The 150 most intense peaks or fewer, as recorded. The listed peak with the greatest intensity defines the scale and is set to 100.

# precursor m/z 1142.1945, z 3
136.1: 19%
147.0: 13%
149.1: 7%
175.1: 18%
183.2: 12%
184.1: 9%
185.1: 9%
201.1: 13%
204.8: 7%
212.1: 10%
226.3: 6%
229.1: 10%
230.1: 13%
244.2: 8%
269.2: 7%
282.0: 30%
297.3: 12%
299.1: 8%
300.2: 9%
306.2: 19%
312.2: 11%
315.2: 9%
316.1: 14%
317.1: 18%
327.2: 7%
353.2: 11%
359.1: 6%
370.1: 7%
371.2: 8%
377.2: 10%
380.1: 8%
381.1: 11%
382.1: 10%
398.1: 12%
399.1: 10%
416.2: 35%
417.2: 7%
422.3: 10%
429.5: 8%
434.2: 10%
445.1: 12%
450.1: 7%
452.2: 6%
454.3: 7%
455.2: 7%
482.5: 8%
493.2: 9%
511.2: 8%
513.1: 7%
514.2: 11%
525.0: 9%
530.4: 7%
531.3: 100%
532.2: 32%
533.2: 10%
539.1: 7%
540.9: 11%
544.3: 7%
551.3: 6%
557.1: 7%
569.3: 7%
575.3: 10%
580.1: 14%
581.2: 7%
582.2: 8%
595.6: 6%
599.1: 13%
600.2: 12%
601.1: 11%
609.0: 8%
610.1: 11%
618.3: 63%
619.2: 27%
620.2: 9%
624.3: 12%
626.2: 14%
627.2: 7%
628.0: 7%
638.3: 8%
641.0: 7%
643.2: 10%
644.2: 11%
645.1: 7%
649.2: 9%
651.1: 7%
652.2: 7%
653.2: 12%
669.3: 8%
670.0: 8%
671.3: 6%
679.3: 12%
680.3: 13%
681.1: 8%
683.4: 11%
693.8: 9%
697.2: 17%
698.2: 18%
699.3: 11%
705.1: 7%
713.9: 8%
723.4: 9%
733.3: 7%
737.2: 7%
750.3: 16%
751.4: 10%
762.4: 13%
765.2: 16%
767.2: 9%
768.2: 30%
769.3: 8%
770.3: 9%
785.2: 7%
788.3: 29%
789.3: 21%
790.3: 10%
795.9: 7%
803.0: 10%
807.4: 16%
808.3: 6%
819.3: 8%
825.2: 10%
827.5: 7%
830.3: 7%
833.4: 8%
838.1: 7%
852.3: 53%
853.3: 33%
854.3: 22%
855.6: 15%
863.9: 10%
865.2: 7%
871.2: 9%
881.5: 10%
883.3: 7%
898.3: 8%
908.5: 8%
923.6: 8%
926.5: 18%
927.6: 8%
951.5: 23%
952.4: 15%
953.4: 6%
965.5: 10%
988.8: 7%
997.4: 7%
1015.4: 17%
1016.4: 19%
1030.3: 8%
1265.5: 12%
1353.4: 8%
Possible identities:
#1 VSQTPIAAGTGPNFSLSDLESSSYYSM[Oxidation]SPGAMR - confident, 99%
Formula: C146H226N38O53S2 | Monoisotopic mass: 3423.5599 Da | Precursor mass error: +0.5 ppm | Bond coverage: 14 of 32 | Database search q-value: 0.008 | Protein: Nuclear factor 1 A-type (Nfia, Q02780) | Position in protein: 254-286 | Precursor neutral mass: 3423.562 Da
Explained peaks: 531.3 (y5); 618.3 (y6); 852.3 (y8); 416.2 (b4); 853.3 (y8 isotope); 532.2 (y5 isotope); 619.2 (y6 isotope); 306.2 (y2); 136.1 (Imm-Y); 926.5 (b10); 175.1 (y1); 1015.4 (y9); 765.2 (y7); 807.4 (b9-H2O); 626.2 (b6); 398.1 (b4-H2O); 1265.5 (y11); 514.2 (y5-NH3); 377.2 (y3); 434.2 (y4); 965.5 (b11-H2O); 315.2 (b3); 927.6 (b10 isotope); 908.5 (b10-H2O); 627.2 (b6 isotope); 997.4 (y9-H2O); 359.1 (y3-H2O); 808.3 (b9-H2O isotope)

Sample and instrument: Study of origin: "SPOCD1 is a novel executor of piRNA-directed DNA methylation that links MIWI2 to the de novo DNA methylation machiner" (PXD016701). Source species: Mus musculus. Recorded for this sample: material: foetal testis; time: embryonic day 16.5; genotype: Spocd1 HA-tagged (Spocd1HA/+); treatment: benzonase; extract: anti-HA immunoprecipitation. The sample was digested using trypsin. Acquisition: HCD on Orbitrap Fusion Lumos. The fragment scans are low resolution (about ±0.5 m/z).